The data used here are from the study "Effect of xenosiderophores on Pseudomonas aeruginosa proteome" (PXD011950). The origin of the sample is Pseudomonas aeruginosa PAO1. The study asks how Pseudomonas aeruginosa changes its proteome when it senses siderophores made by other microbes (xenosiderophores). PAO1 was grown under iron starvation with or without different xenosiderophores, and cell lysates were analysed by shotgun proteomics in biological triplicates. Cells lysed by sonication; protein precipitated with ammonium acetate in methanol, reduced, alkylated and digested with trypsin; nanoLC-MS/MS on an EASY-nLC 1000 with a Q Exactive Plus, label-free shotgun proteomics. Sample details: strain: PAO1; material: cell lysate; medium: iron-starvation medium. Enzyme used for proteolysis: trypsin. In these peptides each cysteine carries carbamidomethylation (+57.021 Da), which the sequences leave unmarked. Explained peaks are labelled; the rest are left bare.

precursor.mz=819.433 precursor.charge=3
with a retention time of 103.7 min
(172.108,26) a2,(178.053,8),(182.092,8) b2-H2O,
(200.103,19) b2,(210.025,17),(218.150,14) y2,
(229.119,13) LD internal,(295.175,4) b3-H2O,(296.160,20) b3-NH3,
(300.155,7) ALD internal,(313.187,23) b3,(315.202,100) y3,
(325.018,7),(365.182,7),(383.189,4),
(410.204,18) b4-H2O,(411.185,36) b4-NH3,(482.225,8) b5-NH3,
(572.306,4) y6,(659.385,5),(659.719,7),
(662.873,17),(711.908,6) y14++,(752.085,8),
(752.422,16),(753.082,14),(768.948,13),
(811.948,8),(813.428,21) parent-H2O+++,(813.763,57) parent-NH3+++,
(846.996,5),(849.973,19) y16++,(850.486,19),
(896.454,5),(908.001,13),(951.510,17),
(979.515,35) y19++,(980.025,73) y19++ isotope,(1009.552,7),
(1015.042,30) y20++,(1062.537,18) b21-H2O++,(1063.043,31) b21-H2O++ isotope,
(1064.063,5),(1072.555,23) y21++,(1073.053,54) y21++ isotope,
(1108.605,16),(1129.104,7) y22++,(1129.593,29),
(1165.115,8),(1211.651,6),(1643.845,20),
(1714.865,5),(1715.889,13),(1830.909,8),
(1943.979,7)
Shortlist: {"QALDAGSDYLVIGRPISQAADPAK": "fairly confident"}
PTMs: none
Monoisotopic mass: 2455.2707 Da
Matched intensity: 68%
Backbone bonds with an ion: 9 of 23
Source protein: Orotidine 5'-phosphate decarboxylase (pyrF, Q59654)
Taxon: Pseudomonas aeruginosa
Order not fixed by the main ion series: Q1-A2, G6-D8, Y9-L10, V11-Q18, A19-D21, A23-K24